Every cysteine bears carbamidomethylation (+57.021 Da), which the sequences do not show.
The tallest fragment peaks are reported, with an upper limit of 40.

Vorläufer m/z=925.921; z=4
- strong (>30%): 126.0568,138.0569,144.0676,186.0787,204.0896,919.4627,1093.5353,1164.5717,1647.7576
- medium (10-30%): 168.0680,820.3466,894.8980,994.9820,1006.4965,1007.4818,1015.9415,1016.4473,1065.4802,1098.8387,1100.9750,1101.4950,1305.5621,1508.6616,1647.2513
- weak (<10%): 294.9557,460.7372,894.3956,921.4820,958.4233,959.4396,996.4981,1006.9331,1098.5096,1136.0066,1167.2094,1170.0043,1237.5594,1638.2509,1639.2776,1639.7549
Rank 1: LHREFHHGPDPTDTAPGEQAQDVASSPPESSFQK isolated at M+1 [55%]
Neutral mass: 3699.655 Da (M+1 peak)
Marked peaks: y8 (919.46), y19++ (994.98), b8-H2O (996.50), y9 (1006.50), y10 (1093.54), y31+++ (1098.51), y31+++ isotope (1098.84), y11 (1164.57), y24++ (1237.56), y31-H2O++ (1638.25), b31++ (1639.75), y31++ (1647.25), y31++ isotope (1647.76)

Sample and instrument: Species: Homo sapiens. Cleavage enzyme: trypsin. Fragmentation was carried out by HCD.